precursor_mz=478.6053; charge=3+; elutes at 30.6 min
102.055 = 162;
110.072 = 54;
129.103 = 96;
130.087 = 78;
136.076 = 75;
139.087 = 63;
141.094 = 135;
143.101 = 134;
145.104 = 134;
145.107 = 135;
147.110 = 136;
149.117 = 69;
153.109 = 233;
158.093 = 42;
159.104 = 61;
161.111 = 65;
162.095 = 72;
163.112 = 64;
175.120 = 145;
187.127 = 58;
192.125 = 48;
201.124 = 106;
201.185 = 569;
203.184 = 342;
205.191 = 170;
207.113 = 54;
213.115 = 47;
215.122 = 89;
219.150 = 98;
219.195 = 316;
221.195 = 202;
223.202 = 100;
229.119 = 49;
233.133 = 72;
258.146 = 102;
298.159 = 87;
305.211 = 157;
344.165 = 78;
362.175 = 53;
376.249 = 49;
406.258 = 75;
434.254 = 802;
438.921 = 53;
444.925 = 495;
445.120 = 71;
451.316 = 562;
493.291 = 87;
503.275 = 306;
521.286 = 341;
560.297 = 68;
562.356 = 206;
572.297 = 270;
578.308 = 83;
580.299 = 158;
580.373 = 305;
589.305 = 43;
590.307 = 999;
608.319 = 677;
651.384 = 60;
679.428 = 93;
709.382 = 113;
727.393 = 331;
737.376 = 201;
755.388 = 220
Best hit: (itraq8)-ESSFVEK(itraq8)
Confidence: 99%
Other candidates: none
Mods: an iTRAQ 8-plex tag on the N-terminus and an iTRAQ 8-plex tag on K7; Formula: C50[13C]14H104N14[15N]2O20; Intensity explained: 47%; Backbone bonds with an ion: 5 of 6; Source protein: NADPH--cytochrome P450 reductase (Por, P00388); Location: 66-72
Fragment assignments: 102.055 imm E; 201.124 internal VE-CO; 229.119 internal VE; 305.211 tag ion; 406.258 a1; 434.254 b1; 451.316 y1; 493.291 a2; 503.275 b2-H2O; 521.286 b2; 562.356 y2-H2O; 590.307 b3-H2O; 608.319 b3; 679.428 y3; 727.393 a4; 737.376 b4-H2O; 755.388 b4

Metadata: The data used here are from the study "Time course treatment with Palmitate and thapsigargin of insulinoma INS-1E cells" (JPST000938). Sample source (organism): Rattus rattus. Recorded for this sample: material: INS-1E insulinoma cells; strain: INS-1E. Digestion of the proteins employed trypsin. The mass spectrometer used was LTQ Orbitrap Velos, with HCD as the fragmentation method.